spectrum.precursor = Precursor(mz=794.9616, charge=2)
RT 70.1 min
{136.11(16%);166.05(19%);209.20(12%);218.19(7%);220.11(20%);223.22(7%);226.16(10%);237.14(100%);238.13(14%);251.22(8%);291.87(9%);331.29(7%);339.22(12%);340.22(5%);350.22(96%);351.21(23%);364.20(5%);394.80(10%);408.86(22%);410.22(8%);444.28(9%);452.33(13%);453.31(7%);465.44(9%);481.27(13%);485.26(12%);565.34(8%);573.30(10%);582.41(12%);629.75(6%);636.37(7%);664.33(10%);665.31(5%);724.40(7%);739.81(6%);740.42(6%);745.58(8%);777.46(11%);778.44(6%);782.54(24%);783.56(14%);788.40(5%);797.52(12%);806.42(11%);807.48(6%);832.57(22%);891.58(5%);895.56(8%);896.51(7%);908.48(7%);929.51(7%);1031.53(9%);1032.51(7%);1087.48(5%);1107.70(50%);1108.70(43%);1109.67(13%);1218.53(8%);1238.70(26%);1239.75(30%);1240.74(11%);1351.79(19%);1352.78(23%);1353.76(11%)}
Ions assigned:
209.20 → a2
218.19 → y2
220.11 → b2-NH3
237.14 → b2
331.29 → y3
350.22 → b3
351.21 → b3 13C
444.28 → y4
452.33 → b8 2+
481.27 → b4
573.30 → b10 2+
745.58 → y13 2+
788.40 → b7-H2O
806.42 → b7
807.48 → b7 13C
1032.51 → b9
1108.70 → y10
1109.67 → y10 13C
1239.75 → y11
1240.74 → y11 13C
1352.78 → y12
Call: VHIMPDIPQ[Deamidated]IILAK [fairly high]
Mods: deamidation on Q9
Calculated mass: 1587.9058 Da
Matched intensity: 49%
Bonds covered: 10 of 13
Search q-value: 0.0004
Source protein: Nebulin (NEB, P20929)
Residues: 2004-2017
Species: Homo sapiens
Order not fixed by the main ion series: P5-I7, A13-K14

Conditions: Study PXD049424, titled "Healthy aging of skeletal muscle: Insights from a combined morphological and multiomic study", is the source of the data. The sample comes from Homo sapiens. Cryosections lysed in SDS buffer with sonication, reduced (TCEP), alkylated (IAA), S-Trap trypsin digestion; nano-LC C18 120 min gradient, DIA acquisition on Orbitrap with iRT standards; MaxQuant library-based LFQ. Experimental condition: material: skeletal muscle biopsy; clinical group: healthy (no neuromuscular disorder); extract: whole tissue protein lysate, tryptic digest. The protein sample was treated with trypsin for digestion. Instrument used: Orbitrap Fusion Lumos. Fragmentation used: HCD. MS2 resolution: low (0.5 m/z tolerance).